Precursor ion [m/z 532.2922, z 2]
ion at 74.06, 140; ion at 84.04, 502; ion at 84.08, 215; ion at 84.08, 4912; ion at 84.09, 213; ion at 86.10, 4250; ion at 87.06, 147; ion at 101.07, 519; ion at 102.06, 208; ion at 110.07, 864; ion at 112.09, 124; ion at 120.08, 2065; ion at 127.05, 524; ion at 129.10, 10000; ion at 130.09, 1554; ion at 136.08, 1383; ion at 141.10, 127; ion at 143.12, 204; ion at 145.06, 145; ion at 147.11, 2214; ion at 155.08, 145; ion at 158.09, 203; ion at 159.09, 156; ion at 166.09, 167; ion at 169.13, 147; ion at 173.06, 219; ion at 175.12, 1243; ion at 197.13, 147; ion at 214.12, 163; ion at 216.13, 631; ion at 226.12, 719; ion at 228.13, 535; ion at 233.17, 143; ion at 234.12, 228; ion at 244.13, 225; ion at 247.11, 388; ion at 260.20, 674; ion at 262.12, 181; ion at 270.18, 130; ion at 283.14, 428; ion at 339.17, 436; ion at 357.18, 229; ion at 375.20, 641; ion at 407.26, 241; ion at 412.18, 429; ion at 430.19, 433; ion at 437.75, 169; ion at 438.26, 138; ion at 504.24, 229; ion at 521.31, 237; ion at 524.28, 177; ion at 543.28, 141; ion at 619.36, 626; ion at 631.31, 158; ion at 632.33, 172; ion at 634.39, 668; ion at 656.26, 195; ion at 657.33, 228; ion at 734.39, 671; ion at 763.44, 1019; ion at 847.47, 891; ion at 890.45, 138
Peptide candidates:
1) GDKEINFLK	very high, 99%
Formula: C48H78N12O15
Intensity explained: 71%
Protein match: Methylmalonyl-CoA mutase (HYPDE_36393, N0BFS3)
Position in protein: 469-477
Labelled peaks:
84.04 → imm(E-H2O)
84.08 → imm(K-NH3)
86.10 → imm(L/I)
87.06 → imm(N)
102.06 → imm(E)
120.08 → imm(F)
129.10 → y1-H2O
130.09 → y1-NH3
145.06 → a2
147.11 → y1
173.06 → b2
260.20 → y2
283.14 → b3-H2O
339.17 → internal-EIN-H2O
357.18 → internal-EIN
375.20 → internal-INF
407.26 → y3
412.18 → b4-H2O
430.19 → b4
437.75 → y7-NH3^2
504.24 → internal-EINF
521.31 → y4
543.28 → b5
634.39 → y5
657.33 → b6
763.44 → y6

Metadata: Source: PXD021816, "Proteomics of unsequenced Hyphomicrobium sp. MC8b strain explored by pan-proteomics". Species: Hyphomicrobium sp. MC8b. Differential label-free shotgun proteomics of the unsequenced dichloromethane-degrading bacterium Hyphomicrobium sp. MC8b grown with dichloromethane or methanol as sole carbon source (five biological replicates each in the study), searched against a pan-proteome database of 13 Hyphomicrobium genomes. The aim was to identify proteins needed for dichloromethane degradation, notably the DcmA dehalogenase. Experimental condition: strain: MC8b; material: cells; medium: mineral minimal medium; time: exponential phase; genome: PRJEB40967. Peptides were generated by digestion with trypsin. Source instrument: Q Exactive HF.